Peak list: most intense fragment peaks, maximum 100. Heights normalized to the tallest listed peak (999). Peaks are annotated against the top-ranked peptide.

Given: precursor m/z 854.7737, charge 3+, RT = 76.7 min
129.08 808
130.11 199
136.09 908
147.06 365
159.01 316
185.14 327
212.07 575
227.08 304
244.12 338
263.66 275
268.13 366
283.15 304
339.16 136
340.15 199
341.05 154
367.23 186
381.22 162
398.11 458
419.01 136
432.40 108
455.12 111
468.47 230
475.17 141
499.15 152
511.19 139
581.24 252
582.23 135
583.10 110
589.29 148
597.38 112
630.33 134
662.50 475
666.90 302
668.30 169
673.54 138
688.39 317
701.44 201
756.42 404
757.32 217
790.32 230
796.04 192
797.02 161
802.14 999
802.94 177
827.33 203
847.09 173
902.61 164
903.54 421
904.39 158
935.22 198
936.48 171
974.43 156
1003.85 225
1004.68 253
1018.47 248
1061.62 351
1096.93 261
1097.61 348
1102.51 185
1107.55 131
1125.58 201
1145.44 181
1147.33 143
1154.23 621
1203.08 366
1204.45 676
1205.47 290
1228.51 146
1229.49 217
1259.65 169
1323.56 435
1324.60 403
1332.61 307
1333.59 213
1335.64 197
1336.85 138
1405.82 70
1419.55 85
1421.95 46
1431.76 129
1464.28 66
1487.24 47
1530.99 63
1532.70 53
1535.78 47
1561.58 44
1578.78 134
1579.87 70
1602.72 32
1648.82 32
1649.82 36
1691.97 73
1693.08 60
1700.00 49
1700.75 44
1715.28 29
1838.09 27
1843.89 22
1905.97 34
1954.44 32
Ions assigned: {"147.06": "y1", "756.42": "y7", "903.54": "y8", "1018.47": "y9", "1204.45": "y11", "1332.61": "y12", "666.90": "y12++", "1431.76": "y13", "1578.78": "y14", "790.32": "y14++", "1691.97": "y15", "1905.97": "y17", "1003.85": "y18++", "1061.62": "y19++", "1096.93": "y20++", "1154.23": "y21++", "1203.08": "y22++", "802.14": "y22+++", "159.01": "b2", "1102.51": "b21++", "129.08": "y1-H2O", "757.32": "y7 isotope", "904.39": "y8 isotope", "1205.47": "y11 isotope", "1333.59": "y12 isotope", "1579.87": "y14 isotope", "1693.08": "y15 isotope"}
Suggested sequence: ASPNADTTILFVKGEDFPANDIVK (prob. 99%)
Elemental formula: C115H180N28O38 | Precursor error: -0.8 ppm | Backbone bonds with an ion: 16 of 23 | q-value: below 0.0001 | Observed mass: 2561.299 Da | Residues the ladder does not order: A1-S2, T8-I9, G14-E15, P18-D21, I22-V23

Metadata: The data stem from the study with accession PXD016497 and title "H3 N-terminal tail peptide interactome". The material is from Xenopus laevis. The sample: material: egg extract; extract: biotinylated H3.3 N-terminal tail peptide pull-down, streptavidin beads. Proteolytic enzyme: trypsin. Data were collected with HCD fragmentation on Orbitrap Fusion. Fragment tolerance: 0.5 m/z.